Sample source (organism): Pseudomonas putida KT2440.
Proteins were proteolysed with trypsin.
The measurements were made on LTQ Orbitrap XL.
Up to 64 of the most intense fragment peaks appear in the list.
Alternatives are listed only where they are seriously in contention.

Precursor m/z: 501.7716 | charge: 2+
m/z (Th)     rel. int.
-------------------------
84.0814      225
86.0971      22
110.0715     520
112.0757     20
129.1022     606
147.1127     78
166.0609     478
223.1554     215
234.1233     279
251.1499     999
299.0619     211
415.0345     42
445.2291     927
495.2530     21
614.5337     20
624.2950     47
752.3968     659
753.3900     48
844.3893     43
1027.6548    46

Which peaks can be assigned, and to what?
147.1127 = y1 +K; 495.2530 = y4 +YNA; 624.2950 = y5 +E; 752.3968 = y6 +K; 445.2291 = y7^2 +H; 251.1499 = b2 +LH; 129.1022 = y1-H2O; 223.1554 = a2; 84.0814 = imm(K-NH3); 86.0971 = imm(L/I); 110.0715 = imm(H)

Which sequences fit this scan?
LHKEYNAK
Estimated probability: 99%